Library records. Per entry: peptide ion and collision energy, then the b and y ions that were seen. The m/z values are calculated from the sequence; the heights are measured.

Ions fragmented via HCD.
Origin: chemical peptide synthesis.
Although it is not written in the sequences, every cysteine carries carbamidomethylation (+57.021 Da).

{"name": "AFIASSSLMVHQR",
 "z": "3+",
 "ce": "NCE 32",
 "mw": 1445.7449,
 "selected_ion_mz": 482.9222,
 "ions": [[175.119, 154, "y1"], [219.113, 867, "b2"], [220.622, 28, "y3^2"], [303.178, 276, "y2"], [332.197, 189, "b3"], [335.676, 96, "y5^2"], [392.218, 154, "y6^2"], [403.234, 25, "b4"], [435.734, 236, "y7^2"], [440.236, 735, "y3"], [479.250, 359, "y8^2"], [522.766, 713, "y9^2"], [539.305, 737, "y4"], [558.285, 835, "y10^2"], [614.827, 239, "y11^2"], [670.345, 999, "y5"], [783.429, 526, "y6"], [870.461, 436, "y7"], [957.493, 309, "y8"], [1044.526, 358, "y9"], [1115.563, 143, "y10"]]}

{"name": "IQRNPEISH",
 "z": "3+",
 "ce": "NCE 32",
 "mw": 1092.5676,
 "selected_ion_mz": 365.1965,
 "ions": [[156.077, 999, "y1"], [242.150, 24, "b2"], [243.109, 437, "y2"], [291.648, 63, "y5^2"], [356.193, 92, "y3"], [398.251, 75, "b3"], [426.720, 18, "y7^2"], [485.235, 61, "y4"], [490.749, 73, "y8^2"], [512.294, 162, "b4"], [582.288, 31, "y5"], [738.389, 71, "b6"]]}

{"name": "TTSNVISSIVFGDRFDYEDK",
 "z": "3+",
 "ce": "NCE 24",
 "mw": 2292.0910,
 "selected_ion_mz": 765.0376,
 "ions": [[147.113, 41, "y1"], [203.103, 269, "b2"], [262.140, 54, "y2"], [404.178, 70, "b4"], [503.246, 182, "b5"], [554.246, 56, "y4"], [616.330, 33, "b6"], [695.817, 53, "y11^2"], [752.359, 48, "y12^2"], [795.875, 150, "y13^2"], [839.391, 474, "y14^2"], [895.933, 999, "y15^2"], [945.468, 188, "y16^2"], [1002.489, 205, "y17^2"], [1046.005, 638, "y18^2"], [1096.529, 29, "y19^2"], [1390.627, 22, "y11"]]}

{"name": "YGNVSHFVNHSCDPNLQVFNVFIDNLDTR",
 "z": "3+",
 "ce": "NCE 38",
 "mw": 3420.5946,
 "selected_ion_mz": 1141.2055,
 "ions": [[175.119, 129, "y1"], [221.092, 80, "b2"], [276.167, 999, "y2"], [335.135, 260, "b3"], [391.194, 56, "y3"], [434.203, 37, "b4"], [504.278, 26, "y4"], [521.235, 22, "b5"], [578.270, 28, "b10^2"], [618.321, 476, "y5"], [621.786, 37, "b11^2"], [658.294, 97, "b6"], [701.802, 24, "b12^2"], [733.348, 117, "y6"], [759.315, 213, "b13^2"], [805.363, 129, "b7"], [807.841, 27, "b14^2"], [846.432, 106, "y7"], [847.449, 23, "y14^2"], [864.863, 172, "b15^2"], [904.431, 111, "b8"], [921.405, 71, "b16^2"], [985.434, 46, "b17^2"], [993.500, 253, "y8"], [1018.474, 81, "b9"], [1034.968, 10, "b18^2"], [1092.568, 84, "y9"], [1155.533, 50, "b10"], [1165.524, 17, "b20^2"], [1206.611, 134, "y10"], [1242.565, 21, "b11"], [1353.680, 228, "y11"], [1402.596, 13, "b12"], [1452.748, 100, "y12"], [1517.623, 109, "b13"], [1580.807, 48, "y13"], [1693.891, 13, "y14"], [1904.986, 18, "y16"]]}

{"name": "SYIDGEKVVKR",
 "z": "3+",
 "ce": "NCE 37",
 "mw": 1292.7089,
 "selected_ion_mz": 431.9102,
 "ions": [[175.119, 546, "y1"], [251.103, 208, "b2"], [251.179, 8, "y4^2"], [303.214, 188, "y2"], [315.227, 248, "y5^2"], [379.748, 47, "y6^2"], [402.282, 639, "y3"], [408.259, 713, "y7^2"], [465.772, 818, "y8^2"], [501.351, 999, "y4"], [522.314, 321, "y9^2"], [603.846, 24, "y10^2"], [629.446, 594, "y5"], [758.488, 89, "y6"], [815.510, 409, "y7"], [930.537, 495, "y8"], [1043.621, 16, "y9"]]}

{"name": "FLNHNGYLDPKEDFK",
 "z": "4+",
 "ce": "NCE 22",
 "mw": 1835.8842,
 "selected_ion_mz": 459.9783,
 "ions": [[147.113, 15, "y1"], [261.160, 41, "b2"], [294.181, 173, "y2"], [375.203, 4, "b3"], [382.203, 999, "y6^2"], [423.698, 22, "b7^2"], [480.240, 16, "b8^2"], [488.237, 4, "y12^3"], [496.258, 10, "y8^2"], [512.262, 4, "b4"], [515.244, 31, "b13^3"], [526.251, 157, "y13^3"], [537.754, 277, "b9^2"], [538.251, 119, "y4"], [563.946, 111, "y14^3"], [577.790, 3, "y9^2"], [606.301, 13, "y10^2"], [626.305, 10, "b5"], [663.322, 12, "y11^2"], [666.346, 22, "y5"], [683.326, 16, "b6"], [731.852, 3, "y12^2"], [763.398, 3, "y6"], [846.389, 90, "b7"], [959.473, 10, "b8"]]}